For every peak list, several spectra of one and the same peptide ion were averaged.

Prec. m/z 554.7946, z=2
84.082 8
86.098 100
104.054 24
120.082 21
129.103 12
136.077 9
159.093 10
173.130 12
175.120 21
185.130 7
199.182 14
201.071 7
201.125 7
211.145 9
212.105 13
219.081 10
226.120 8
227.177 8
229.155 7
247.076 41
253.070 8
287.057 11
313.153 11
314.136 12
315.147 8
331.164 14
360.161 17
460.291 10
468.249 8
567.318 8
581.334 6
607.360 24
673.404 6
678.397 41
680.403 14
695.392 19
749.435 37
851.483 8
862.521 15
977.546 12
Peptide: MDLAAFTLAR 0.99
Elemental formula: C49H81N13O14S
Calculated monoisotopic mass: 1107.5747 Da
Share of listed intensity explained: 60%
Bonds covered: 7 of 9
Annotated peaks: 86.098 is Imm-L/I | 678.397 is y(6) | 247.076 is b(2) | 749.435 is y(7) | 104.054 is Imm-M | 607.360 is y(5) | 175.120 is y(1) | 120.082 is Imm-F | 360.161 is b(3) | 862.521 is y(8) | 977.546 is y(9) | 219.081 is a(2) | 460.291 is y(4) | 185.130 is internal LA

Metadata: The sample under study is from Escherichia coli. The peptide ions were fragmented by HCD.